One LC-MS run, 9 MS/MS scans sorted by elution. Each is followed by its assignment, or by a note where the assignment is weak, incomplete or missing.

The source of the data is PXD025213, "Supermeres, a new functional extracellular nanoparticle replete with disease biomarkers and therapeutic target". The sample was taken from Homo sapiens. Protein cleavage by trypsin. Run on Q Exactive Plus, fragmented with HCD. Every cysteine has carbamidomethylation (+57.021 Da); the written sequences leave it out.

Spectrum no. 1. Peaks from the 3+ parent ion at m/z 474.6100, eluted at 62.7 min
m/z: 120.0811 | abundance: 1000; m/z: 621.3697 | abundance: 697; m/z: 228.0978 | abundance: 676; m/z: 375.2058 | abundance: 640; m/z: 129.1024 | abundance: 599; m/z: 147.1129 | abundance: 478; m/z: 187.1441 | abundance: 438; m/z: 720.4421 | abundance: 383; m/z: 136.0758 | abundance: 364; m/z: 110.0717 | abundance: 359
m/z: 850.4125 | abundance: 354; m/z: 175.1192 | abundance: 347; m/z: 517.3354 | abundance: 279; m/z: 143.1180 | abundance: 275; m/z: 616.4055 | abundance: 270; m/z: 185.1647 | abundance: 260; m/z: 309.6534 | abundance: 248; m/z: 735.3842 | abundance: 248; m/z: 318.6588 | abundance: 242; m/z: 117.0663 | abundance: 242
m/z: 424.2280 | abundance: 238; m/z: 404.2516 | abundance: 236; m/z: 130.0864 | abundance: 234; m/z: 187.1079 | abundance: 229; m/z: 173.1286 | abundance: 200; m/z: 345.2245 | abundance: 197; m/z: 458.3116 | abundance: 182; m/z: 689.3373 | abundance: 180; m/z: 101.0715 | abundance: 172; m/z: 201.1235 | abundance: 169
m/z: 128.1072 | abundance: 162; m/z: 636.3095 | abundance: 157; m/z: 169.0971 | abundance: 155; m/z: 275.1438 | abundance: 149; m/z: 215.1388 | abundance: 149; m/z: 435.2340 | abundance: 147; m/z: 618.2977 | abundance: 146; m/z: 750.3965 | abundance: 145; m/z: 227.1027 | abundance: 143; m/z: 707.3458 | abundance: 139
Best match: (+26)-LSHANSAVVLSAVK [moderate]
Annotated peaks:
ion	m/z
Imm-H	110.0717
y1-H2O	129.1024
y1-NH3	130.0864
y1	147.1129
b5^2	275.1438
b6-H2O^2	309.6534
b6^2	318.6588
y4	404.2516
b4	435.2340
y5	517.3354
y6	616.4055
b6-H2O	618.2977
b6	636.3095
b7-H2O	689.3373
b7	707.3458

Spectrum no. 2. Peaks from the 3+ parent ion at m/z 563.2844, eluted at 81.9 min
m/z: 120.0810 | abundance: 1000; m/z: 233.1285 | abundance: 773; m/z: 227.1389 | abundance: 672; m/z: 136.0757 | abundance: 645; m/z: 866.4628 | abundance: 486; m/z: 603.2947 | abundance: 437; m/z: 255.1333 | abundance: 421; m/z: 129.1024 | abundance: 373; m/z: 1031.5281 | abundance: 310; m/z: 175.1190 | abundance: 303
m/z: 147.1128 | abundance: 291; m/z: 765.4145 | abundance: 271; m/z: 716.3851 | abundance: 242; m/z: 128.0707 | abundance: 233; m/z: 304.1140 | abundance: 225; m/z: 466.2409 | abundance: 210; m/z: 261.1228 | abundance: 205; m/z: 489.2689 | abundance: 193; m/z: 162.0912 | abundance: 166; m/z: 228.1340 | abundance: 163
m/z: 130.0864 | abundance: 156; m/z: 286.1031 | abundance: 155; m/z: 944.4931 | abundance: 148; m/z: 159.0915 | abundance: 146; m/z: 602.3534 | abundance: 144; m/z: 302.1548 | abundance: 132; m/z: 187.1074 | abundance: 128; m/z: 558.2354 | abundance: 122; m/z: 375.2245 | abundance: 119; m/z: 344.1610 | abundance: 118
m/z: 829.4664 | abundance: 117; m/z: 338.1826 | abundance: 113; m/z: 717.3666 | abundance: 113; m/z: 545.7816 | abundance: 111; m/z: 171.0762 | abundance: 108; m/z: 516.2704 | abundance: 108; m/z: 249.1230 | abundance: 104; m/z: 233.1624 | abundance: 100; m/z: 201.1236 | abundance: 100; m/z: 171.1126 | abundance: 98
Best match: (+26)-VESTDVSDLLHQYR [strong]
Mods: an acetaldehyde adduct on the N-terminus | Error: +6.0 ppm | Protein: Proteasome subunit beta type-8 (PSMB8, P28062) | Position in protein: 259-272
Annotated peaks:
ion	m/z
Imm-Y	136.0757
y1	175.1190
internal VS	187.1074
a2	227.1389
b2	255.1333
internal STD-H2O	286.1031
y4^2	302.1548
internal STD	304.1140
y2	338.1826
y3	466.2409
y8^2	516.2704
b5	558.2354
y4	603.2947
y5	716.3851
y6	829.4664
y7	944.4931
y8	1031.5281

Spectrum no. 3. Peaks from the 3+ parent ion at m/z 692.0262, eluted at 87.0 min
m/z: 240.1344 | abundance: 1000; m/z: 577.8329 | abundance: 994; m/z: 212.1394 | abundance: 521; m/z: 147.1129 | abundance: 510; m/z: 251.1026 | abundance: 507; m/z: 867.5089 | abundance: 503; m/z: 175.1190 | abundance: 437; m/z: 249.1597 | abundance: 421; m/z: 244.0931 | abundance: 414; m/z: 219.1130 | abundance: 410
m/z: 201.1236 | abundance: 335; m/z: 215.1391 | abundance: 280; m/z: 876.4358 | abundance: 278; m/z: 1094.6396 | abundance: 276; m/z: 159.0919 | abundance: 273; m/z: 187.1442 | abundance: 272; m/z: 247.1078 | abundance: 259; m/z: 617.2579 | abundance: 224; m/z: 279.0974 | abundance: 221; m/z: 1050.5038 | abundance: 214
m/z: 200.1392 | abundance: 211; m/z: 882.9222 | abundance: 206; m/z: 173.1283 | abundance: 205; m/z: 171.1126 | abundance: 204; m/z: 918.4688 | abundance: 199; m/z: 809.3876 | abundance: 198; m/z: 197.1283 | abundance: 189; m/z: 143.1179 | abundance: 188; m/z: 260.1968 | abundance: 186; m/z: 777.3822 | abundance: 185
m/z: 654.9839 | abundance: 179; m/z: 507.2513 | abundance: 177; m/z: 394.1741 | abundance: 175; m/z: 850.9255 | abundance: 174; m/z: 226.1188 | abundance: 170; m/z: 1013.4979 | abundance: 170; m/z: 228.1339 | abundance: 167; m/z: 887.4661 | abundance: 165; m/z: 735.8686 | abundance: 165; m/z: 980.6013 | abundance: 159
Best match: (+26)-VNFDDYTVNLGGLKDHIK [weak]
Annotated peaks:
ion	m/z
y1	147.1129
a2	212.1394
internal LGG	228.1339
b2	240.1344
y2	260.1968
b5	617.2579
y8	867.5089
y9	980.6013
y10	1094.6396

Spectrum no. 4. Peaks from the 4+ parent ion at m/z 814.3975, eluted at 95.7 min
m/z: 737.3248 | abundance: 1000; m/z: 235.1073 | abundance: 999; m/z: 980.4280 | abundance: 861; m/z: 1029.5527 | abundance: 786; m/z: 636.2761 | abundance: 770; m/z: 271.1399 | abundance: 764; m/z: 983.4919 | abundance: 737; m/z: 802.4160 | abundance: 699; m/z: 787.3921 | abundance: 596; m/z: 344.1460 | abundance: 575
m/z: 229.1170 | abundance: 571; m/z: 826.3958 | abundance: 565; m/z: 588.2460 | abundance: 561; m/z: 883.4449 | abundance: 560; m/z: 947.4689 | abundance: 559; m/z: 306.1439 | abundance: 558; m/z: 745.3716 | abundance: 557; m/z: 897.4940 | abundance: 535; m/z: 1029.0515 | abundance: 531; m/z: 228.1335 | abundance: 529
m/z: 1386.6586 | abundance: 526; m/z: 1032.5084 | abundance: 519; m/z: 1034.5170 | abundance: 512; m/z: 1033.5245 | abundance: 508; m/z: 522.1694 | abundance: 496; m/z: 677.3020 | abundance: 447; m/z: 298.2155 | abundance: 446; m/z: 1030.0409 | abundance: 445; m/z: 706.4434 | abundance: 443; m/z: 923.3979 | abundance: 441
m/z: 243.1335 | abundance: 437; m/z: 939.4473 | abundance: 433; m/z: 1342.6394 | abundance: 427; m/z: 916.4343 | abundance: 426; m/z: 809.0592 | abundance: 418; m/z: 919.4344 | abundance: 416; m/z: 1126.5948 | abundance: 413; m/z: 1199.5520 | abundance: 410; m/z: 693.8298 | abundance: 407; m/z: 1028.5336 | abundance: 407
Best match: AYAANSHQGQM(ox)LAQYIESFTQGSIEAHKR with an M+2 precursor [moderate]
Annotated peaks:
ion	m/z
b2	235.1073
b3	306.1439
b11^2	588.2460
b12-NH3^2	636.2761
y13^2	745.3716
y15^2	883.4449
y8	897.4940
y16^2	947.4689
y10	1126.5948

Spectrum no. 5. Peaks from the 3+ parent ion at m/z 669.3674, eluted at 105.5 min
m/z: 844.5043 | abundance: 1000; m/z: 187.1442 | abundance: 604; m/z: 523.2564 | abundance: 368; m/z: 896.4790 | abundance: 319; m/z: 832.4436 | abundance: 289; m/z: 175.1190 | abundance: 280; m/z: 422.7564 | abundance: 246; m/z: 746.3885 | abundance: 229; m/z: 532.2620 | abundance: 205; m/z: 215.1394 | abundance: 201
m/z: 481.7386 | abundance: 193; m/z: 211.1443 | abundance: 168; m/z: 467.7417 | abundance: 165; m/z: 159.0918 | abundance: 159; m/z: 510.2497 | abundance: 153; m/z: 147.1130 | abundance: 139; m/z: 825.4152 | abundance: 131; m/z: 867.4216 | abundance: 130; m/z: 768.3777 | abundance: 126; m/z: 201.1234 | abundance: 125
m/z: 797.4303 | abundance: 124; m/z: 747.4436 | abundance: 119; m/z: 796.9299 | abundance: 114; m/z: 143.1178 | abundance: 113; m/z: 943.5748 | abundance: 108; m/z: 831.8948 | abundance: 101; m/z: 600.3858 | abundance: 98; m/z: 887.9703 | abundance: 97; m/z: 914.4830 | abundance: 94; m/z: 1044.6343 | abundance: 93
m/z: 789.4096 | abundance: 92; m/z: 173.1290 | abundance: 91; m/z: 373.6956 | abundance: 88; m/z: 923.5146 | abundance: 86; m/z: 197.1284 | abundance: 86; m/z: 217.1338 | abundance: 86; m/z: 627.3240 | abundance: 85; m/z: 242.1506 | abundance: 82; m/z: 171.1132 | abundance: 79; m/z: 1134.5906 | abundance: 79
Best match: TLQALEFHTVPFQLLAR and a sodium ion in place of a proton (+21.982 Da), position not fixed by the fragments [strong]
Protein: Galectin-3-binding protein (LGALS3BP, Q08380) | Position in protein: 377-393
Annotated peaks:
ion	m/z
internal TV-CO	173.1290
y1	175.1190
a2	187.1442
b2-H2O	197.1284
internal TV	201.1234
b2	215.1394
internal LQ	242.1506
y7^2	422.7564
b8^2	481.7386
b9-H2O^2	523.2564
b9^2	532.2620
y5	600.3858
y6	747.4436
y13^2	796.9299
y13^2 isotope	797.4303
b7	825.4152
y14^2	832.4436
y7	844.5043
y15-NH3^2	887.9703
y15^2	896.4790
y8	943.5748
y9	1044.6343

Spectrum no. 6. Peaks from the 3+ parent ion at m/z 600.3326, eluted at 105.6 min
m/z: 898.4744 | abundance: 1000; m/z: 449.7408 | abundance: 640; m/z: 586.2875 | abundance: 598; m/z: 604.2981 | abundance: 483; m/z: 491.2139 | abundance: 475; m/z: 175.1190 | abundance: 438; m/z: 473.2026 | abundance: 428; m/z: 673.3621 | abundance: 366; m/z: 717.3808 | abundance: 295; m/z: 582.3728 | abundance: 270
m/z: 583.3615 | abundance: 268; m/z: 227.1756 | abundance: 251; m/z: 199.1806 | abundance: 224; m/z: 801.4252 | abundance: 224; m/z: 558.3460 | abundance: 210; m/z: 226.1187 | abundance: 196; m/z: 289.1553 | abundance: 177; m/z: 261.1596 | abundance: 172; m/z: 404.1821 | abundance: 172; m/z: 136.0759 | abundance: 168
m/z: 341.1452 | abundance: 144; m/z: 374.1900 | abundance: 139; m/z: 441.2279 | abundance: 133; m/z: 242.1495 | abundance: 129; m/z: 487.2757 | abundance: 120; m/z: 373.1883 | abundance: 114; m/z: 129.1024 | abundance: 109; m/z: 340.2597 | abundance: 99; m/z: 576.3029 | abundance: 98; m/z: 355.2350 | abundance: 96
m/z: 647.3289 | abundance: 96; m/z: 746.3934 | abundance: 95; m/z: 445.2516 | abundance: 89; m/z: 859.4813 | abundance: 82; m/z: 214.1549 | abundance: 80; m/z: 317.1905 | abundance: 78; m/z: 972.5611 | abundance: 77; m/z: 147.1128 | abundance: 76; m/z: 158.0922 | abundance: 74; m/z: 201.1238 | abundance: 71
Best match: (+26)-VYDSLLALPQDLQAAR [strong]
Mods: an acetaldehyde adduct on the N-terminus | Error: +7.5 ppm
Annotated peaks:
ion	m/z
Imm-Y	136.0759
y1-NH3	158.0922
y1	175.1190
internal LL-CO	199.1806
internal SL	201.1238
internal LQ-CO	214.1549
internal PQ	226.1187
internal LL	227.1756
internal LQ	242.1495
a2	261.1596
b2	289.1553
y3	317.1905
internal PQD	341.1452
b3	404.1821
y8-NH3^2	441.2279
y4	445.2516
y8^2	449.7408
b4-H2O	473.2026
b4	491.2139
a5	576.3029
b5-H2O	586.2875
b5	604.2981
y6	673.3621
b6	717.3808
y7	801.4252
y8	898.4744

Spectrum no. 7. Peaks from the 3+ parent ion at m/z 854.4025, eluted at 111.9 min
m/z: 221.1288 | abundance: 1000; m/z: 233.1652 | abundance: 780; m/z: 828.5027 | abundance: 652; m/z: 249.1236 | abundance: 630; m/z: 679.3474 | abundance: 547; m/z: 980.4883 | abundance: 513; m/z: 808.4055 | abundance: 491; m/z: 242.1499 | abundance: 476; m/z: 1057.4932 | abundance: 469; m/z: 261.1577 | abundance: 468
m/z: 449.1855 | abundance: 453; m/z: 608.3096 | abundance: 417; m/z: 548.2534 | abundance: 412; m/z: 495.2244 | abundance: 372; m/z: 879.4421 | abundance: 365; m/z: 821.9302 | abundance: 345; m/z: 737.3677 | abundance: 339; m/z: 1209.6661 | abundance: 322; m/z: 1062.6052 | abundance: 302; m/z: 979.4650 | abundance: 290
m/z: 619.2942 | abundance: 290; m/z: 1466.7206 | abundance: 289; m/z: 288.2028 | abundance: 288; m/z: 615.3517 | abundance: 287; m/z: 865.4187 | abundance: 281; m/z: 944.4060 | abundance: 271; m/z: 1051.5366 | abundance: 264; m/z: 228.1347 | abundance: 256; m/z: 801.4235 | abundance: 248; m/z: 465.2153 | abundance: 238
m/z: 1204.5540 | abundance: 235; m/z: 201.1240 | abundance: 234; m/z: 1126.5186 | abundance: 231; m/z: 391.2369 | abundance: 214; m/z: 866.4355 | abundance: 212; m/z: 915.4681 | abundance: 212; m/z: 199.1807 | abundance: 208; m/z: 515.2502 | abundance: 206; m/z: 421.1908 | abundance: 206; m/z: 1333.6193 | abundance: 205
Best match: FLCSGGHNALFETFNWALSM(ox)GGK with an M+1 precursor [very strong]
Mods: oxidation on M20 | Protein: E3 ubiquitin-protein ligase HUWE1 (HUWE1, Q7Z6Z7) | Position in protein: 1157-1179
Annotated peaks:
ion	m/z
a2	233.1652
b2	261.1577
b3	421.1908
y5	495.2244
y6	608.3096
y7	679.3474
y8-CH4SO	801.4235
y8	865.4187
y9-CH4SO	915.4681
b9	944.4060
y9	979.4650
b10	1057.4932
y10	1126.5186
b11	1204.5540
b12	1333.6193

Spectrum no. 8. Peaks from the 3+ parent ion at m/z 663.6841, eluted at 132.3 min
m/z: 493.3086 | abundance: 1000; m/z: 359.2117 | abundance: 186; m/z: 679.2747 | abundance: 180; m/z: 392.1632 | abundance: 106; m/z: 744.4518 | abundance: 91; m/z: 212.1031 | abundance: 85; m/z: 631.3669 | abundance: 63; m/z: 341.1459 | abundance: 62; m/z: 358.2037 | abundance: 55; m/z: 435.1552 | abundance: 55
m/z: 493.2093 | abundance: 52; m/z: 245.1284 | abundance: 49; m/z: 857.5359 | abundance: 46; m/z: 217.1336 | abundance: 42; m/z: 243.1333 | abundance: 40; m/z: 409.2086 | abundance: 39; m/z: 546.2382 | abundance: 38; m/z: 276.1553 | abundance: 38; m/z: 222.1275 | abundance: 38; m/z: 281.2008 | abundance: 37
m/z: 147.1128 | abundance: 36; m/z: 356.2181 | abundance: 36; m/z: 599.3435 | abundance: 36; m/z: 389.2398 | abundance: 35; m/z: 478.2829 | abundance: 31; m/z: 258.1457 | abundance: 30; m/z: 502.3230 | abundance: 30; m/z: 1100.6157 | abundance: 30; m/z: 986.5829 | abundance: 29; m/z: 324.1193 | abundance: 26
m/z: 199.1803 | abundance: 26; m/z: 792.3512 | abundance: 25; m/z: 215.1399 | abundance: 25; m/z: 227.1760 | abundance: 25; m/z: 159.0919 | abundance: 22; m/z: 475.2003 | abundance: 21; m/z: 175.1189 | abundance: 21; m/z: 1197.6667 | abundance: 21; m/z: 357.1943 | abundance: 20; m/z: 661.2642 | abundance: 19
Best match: (+26)-AFM(ox)TADLPNELIELLEK [strong]
Mods: an acetaldehyde adduct on the N-terminus and oxidation on M3 | Error: +6.4 ppm
Annotated peaks:
ion	m/z
y1	147.1128
a2	217.1336
b2	245.1284
y2-H2O	258.1457
y2	276.1553
internal PNE	341.1459
internal ELI	356.2181
y3	389.2398
b3	392.1632
internal M(ox)TAD	435.1552
b4-H2O	475.2003
b4	493.2093
y4	502.3230
b5-H2O	546.2382
y10^2	599.3435
y5	631.3669
b6-H2O	661.2642
b6	679.2747
y6	744.4518
b7	792.3512
y7	857.5359
y8	986.5829
y9	1100.6157
y10	1197.6667

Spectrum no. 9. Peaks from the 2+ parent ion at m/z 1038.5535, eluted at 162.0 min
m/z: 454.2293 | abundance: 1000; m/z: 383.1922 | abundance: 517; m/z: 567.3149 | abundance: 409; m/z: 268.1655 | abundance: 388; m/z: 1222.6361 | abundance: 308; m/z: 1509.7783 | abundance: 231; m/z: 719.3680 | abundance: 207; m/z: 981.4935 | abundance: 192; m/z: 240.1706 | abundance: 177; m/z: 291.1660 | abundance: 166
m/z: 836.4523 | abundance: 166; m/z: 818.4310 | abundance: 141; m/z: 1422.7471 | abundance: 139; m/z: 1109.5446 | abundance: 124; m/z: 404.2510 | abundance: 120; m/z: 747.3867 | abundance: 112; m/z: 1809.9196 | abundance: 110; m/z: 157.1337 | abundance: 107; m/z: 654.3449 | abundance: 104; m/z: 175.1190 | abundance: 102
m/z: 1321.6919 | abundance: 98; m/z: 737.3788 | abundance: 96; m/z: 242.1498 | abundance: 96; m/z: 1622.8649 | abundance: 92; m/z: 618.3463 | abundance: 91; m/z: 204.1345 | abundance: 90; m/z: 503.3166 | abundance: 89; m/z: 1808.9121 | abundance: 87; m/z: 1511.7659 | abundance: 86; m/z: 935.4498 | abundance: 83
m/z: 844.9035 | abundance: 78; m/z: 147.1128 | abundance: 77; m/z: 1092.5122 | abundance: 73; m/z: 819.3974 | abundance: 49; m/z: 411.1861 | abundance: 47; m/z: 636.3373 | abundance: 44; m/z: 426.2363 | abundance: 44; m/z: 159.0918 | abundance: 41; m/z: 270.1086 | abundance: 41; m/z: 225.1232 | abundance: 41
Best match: (+26)-IQDALSTVLQYAEDVLSGK [strong]
Mods: an acetaldehyde adduct on the N-terminus | Error: +6.6 ppm | Protein: Eukaryotic translation initiation factor 3 subunit F (EIF3F, O00303) | Position in protein: 279-297
Annotated peaks:
ion	m/z
y1	147.1128
y2	204.1345
a2	240.1706
internal LQ	242.1498
b2	268.1655
y3	291.1660
b3	383.1922
y4	404.2510
a4	426.2363
b4	454.2293
y5	503.3166
b5	567.3149
y6	618.3463
b6-H2O	636.3373
b6	654.3449
b7-H2O	737.3788
y7	747.3867
y8	818.4310
b8-H2O	836.4523
y9	981.4935
y10-NH3	1092.5122
y10	1109.5446
y11	1222.6361
y12	1321.6919
y13	1422.7471
y14	1509.7783
y15	1622.8649
y17	1808.9121
y17 isotope	1809.9196